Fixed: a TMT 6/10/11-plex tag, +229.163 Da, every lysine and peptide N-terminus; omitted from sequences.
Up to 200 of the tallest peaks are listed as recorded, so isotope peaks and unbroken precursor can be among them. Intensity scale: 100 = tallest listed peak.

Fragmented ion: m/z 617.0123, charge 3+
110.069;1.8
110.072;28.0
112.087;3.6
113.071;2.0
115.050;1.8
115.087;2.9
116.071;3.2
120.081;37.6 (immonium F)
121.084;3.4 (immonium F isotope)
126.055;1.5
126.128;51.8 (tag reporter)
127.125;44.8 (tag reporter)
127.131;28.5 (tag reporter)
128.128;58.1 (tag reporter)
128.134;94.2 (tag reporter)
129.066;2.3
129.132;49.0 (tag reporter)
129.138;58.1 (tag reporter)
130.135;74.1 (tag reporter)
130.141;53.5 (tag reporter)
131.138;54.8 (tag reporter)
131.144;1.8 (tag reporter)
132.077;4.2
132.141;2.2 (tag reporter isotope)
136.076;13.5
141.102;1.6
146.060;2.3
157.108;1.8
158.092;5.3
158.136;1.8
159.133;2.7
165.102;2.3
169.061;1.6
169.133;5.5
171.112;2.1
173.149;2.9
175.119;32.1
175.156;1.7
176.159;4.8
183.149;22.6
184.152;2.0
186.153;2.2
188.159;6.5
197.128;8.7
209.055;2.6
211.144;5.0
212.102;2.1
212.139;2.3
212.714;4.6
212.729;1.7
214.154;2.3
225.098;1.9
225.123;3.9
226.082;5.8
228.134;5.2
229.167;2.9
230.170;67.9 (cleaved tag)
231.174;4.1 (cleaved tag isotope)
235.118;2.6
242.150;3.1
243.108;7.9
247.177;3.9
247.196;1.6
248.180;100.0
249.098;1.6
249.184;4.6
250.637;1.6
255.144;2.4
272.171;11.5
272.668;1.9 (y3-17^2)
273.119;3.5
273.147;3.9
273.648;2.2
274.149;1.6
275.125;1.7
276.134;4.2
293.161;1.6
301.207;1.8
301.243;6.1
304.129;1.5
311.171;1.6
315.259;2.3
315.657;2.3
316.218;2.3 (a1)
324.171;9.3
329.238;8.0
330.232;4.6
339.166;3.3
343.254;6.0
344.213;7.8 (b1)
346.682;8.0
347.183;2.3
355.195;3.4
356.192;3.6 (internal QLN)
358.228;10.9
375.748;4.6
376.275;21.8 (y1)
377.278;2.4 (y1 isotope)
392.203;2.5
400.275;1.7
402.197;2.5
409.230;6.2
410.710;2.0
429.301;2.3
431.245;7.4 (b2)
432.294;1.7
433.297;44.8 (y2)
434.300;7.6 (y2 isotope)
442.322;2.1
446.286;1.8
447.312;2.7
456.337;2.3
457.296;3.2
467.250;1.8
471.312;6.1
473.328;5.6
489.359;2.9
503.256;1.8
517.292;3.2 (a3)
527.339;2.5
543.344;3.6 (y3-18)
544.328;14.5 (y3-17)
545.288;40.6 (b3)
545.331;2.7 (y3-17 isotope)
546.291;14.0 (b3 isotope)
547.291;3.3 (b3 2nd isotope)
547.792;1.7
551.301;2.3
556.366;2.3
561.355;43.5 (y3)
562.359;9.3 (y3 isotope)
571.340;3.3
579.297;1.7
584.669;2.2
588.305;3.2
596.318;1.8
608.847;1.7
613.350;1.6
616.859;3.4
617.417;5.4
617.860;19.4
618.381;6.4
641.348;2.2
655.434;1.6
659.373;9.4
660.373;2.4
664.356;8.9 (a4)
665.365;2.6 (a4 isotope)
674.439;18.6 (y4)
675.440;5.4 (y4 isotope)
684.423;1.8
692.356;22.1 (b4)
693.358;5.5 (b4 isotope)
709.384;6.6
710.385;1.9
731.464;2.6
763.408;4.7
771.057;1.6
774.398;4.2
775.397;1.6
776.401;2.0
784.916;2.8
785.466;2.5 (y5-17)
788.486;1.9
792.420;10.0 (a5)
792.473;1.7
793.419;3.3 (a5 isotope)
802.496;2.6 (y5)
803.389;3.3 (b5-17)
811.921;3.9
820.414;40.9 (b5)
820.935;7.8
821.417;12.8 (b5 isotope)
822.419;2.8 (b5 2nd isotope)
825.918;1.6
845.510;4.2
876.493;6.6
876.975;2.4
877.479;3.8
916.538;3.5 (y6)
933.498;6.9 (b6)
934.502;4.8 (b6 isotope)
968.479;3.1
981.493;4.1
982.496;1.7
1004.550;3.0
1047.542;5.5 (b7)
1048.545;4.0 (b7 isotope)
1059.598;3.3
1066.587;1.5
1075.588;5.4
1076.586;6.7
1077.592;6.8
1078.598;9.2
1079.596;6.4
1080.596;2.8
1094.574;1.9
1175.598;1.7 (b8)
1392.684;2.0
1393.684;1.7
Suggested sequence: NSNFQLNQLQGK (confidence 99%)
PTMs: only the fixed ones; Formula: C75[13C]8H135N21[15N]2O24; Calculated mass: 1848.0259 Da; Share of listed intensity explained: 61%; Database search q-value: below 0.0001
Likely interfering peptide: QIFLGGVDR, 2+, precursor 617.36. Ions: y1 175.12, b2 471.31, y5 503.26, b3 618.38, b4 731.46, y7 763.41, b5 788.49, b6 845.51, y8 876.49, b8 1059.60

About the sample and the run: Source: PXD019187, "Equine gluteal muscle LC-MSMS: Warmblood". Source species: Equus caballus. Recorded for this sample: strain: Warmblood; material: gluteus medius muscle; mixed groups: myofibrillar myopathy and control horses in one TMT10 set; extract: RIPA buffer protein extract, tryptic peptides. Digestion: trypsin. The instrument in this experiment was Q Exactive HF.